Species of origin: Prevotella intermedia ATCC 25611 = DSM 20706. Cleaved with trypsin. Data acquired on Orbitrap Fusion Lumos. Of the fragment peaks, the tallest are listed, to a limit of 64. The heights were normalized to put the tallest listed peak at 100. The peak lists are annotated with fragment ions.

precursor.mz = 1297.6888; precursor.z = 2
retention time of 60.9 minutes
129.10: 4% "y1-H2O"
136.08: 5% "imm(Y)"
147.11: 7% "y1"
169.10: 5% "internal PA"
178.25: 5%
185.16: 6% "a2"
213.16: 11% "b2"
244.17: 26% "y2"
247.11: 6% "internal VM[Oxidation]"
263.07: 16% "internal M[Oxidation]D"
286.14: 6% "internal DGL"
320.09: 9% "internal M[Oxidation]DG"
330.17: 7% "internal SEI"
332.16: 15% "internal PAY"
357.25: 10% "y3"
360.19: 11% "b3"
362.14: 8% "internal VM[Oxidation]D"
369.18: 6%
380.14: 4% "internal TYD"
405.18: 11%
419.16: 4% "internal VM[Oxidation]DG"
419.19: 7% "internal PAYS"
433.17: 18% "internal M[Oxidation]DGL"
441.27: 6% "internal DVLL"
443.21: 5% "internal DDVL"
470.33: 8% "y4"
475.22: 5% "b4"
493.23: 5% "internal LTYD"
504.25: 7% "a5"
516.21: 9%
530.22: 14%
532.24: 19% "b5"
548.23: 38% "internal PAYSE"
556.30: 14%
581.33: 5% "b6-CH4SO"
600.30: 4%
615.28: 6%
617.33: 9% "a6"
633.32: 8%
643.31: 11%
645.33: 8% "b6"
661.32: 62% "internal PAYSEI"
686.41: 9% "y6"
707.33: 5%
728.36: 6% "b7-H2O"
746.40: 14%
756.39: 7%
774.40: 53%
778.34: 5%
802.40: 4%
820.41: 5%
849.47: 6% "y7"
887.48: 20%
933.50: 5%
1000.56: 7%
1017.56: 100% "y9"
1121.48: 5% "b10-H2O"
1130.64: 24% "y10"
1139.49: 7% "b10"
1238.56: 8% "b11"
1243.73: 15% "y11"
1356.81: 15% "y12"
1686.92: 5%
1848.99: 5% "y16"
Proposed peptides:
1. IVM[Oxidation]DGLTYDDVLLIPAYSEILPK, high
Modified residues: oxidation on M3; Calculated mass: 2593.3601 Da; Intensity explained: 72%; Bond coverage: 17 of 22; From protein: Inosine-5'-monophosphate dehydrogenase (guaB, A0A0S3ULB8); Protein positions: 19-41; Taxon: Prevotella intermedia; Neutral mass: 2593.363 Da